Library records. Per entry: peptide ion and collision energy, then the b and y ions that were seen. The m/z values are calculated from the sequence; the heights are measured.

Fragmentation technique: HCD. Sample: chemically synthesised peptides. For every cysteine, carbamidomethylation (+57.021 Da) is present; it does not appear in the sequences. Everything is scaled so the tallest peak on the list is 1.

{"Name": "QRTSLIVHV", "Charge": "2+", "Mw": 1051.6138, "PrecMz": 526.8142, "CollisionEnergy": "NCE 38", "mz": [118.086,255.145,285.167,293.669,350.211,354.214,468.275,473.247,586.331,699.415,798.483], "intensity": [0.010,0.800,0.040,0.010,0.010,0.060,0.030,0.060,0.560,1.000,0.840], "annotation": ["y1","y2","b2","b5(2+)","b6(2+)","y3","b8(2+)","b4","b5","b6","b7"]}

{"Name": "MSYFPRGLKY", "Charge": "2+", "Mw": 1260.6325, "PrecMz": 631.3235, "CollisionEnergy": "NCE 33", "mz": [182.081,219.080,310.176,367.221,382.143,423.260,440.756,480.282,522.287,529.212,540.787,565.803,636.383,733.436,782.365,839.387,880.504,952.471,1043.567,1080.566,1130.599], "intensity": [0.200,0.230,0.130,0.030,0.140,0.030,0.070,0.020,0.100,0.010,0.020,0.130,0.040,1.000,0.020,0.030,0.590,0.150,0.550,0.120,0.680], "annotation": ["y1","b2","y2","y6(2+)","b3","y3","y7(2+)","y4","y8(2+)","b4","b9(2+)","y9(2+)","y5","y6","b6","b7","y7","b8","y8","b9","y9"]}

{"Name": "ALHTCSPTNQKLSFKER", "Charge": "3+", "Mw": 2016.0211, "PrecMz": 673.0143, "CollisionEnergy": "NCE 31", "mz": [175.119,185.128,322.187,333.682,390.224,423.235,432.257,454.272,491.724,518.301,575.322,579.325,583.266,625.846,666.357,670.298,674.373,676.343,717.889,779.441,797.904,848.428,868.398,907.536,916.957,982.441,1035.595,1110.500,1149.637,1250.685,1347.738,1434.770], "intensity": [0.300,0.033,0.500,0.033,0.067,0.133,0.083,0.067,0.050,0.033,0.067,0.167,0.083,0.067,0.867,0.200,0.367,0.067,0.233,1.000,0.367,0.850,0.067,0.267,0.217,0.083,0.083,0.083,0.067,0.033,0.083,0.033], "annotation": ["y1","b2","b3","y5(2+)","y6(2+)","b4","y3","y7(2+)","b9(2+)","y8(2+)","y9(2+)","y4","b5","y10(2+)","y5","b6","y11(2+)","b12(2+)","y12(2+)","y6","y13(2+)","y14(2+)","b8","y7","y15(2+)","b9","y8","b10","y9","y10","y11","y12"]}

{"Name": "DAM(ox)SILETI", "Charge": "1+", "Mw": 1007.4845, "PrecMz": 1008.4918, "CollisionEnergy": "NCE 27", "mz": [233.150,334.107,421.139,534.223,647.307,776.349,877.397], "intensity": [0.150,0.600,1.000,0.775,0.650,0.450,0.200], "annotation": ["y2","b3","b4","b5","b6","b7","b8"]}

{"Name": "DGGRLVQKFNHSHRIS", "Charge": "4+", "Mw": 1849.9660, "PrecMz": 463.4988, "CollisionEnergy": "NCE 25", "mz": [106.050,110.071,173.056,256.651,299.669,300.167,363.698,368.696,375.235,418.223,418.555,425.718,447.234,499.262,512.294,541.306,558.301,560.313,563.299,579.320,598.331,599.326,626.831,627.329,726.389], "intensity": [0.062,0.062,0.125,0.125,0.125,0.625,0.125,0.125,0.125,0.312,0.312,0.125,0.438,1.000,0.625,0.062,0.062,0.500,0.812,0.625,0.438,0.438,0.375,0.625,0.125], "annotation": ["y1","immonium H","b2","y4(2+)","b6(2+)","y5(2+)","b7(2+)","y6(2+)","y3","b11(3+)","y10(3+)","y7(2+)","b12(3+)","b5","y4","y13(3+)","b10(2+)","y14(3+)","y9(2+)","y15(3+)","b6","y5","b11(2+)","y10(2+)","b7"]}

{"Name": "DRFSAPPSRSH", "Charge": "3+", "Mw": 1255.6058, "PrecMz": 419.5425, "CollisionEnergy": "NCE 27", "mz": [156.077,289.140,292.151,337.666,340.677,399.210,419.204,486.242,506.236,507.759,551.275,577.273,583.295,680.347], "intensity": [0.070,0.010,0.080,0.030,0.520,0.010,0.040,0.140,0.150,0.010,0.030,1.000,0.980,0.140], "annotation": ["y1","b5(2+)","y5(2+)","b6(2+)","y6(2+)","y3","b3","y4","b4","b9(2+)","b10(2+)","b5","y5","y6"]}

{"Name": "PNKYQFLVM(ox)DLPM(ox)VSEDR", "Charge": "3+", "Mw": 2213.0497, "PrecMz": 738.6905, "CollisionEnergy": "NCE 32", "mz": [175.119,212.103,290.146,316.164,340.198,389.698,419.188,425.192,446.240,495.774,503.261,506.221,605.289,626.805,631.320,662.300,683.347,752.324,778.388,849.377,891.472,962.461,990.541,1077.488,1137.576,1224.524,1252.603,1365.687], "intensity": [0.266,0.114,0.127,0.013,0.165,0.038,0.038,0.671,0.038,0.038,0.089,0.240,0.279,0.240,0.114,0.025,0.013,0.139,0.139,1.000,0.165,0.089,0.114,0.101,0.025,0.063,0.063,0.038], "annotation": ["y1","b2","y2","b5(2+)","b3","b6(2+)","y3","y7(2+)","b7(2+)","b8(2+)","b4","y4","y5","b10(2+)","b5","y11(2+)","b11(2+)","y6","b6","y7","b7","y8","b8","y9","b9","y10","b10","b11"]}

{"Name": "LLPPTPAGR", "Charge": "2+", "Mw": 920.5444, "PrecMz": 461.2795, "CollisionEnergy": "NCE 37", "mz": [175.119,200.619,227.175,232.140,251.143,299.669,303.178,348.195,400.230,501.278,598.331,695.383], "intensity": [0.050,0.130,0.050,0.010,0.030,0.260,0.040,0.540,0.670,0.210,1.000,0.360], "annotation": ["y1","y4(2+)","b2","y2","y5(2+)","y6(2+)","y3","y7(2+)","y4","y5","y6","y7"]}

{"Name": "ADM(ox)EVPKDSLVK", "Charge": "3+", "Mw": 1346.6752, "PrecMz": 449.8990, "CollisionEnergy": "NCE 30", "mz": [147.113,187.071,246.181,334.107,345.213,359.265,393.740,443.274,446.297,507.795,561.324,562.218,581.313,638.826,689.419,786.472,885.540,989.424,1014.583,1102.509], "intensity": [0.360,0.250,0.140,0.070,0.020,0.020,0.580,0.150,0.150,0.070,0.230,0.060,0.450,0.640,0.090,1.000,0.130,0.010,0.120,0.020], "annotation": ["y1","b2","y2","b3","y6(2+)","y3","y7(2+)","y8(2+)","y4","y9(2+)","y5","b5","y10(2+)","y11(2+)","y6","y7","y8","b9","y9","b10"]}

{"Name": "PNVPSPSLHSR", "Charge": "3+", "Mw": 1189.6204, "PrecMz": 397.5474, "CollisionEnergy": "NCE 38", "mz": [175.119,200.109,212.103,262.151,300.167,311.171,348.693,392.209,399.210,495.256,512.294,599.326,696.379,783.411,880.464], "intensity": [0.516,0.109,1.000,0.219,0.062,0.219,0.281,0.047,0.344,0.094,0.234,0.531,0.688,0.281,0.250], "annotation": ["y1","y3(2+)","b2","y2","y5(2+)","b3","y6(2+)","y7(2+)","y3","b5","y4","y5","y6","y7","y8"]}

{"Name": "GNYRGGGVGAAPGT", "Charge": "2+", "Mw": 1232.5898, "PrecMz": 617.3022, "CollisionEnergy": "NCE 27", "mz": [274.140,345.177,445.217,480.736,491.236,529.262,557.773,761.369,818.390,889.427,960.465], "intensity": [1.000,0.090,0.030,0.030,0.010,0.020,0.020,0.030,0.020,0.120,0.960], "annotation": ["y3","y4","b10(2+)","b11(2+)","b4","b12(2+)","b13(2+)","b8","b9","b10","b11"]}

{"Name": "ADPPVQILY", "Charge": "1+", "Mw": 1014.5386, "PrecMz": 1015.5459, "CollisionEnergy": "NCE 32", "mz": [182.081,284.124,295.165,381.177,480.245,536.308,608.304,721.388,732.429,829.482,834.472], "intensity": [0.010,0.060,0.030,0.080,0.060,0.030,0.300,0.570,0.030,1.000,0.300], "annotation": ["y1","b3","y2","b4","b5","y4","b6","b7","y6","y7","b8"]}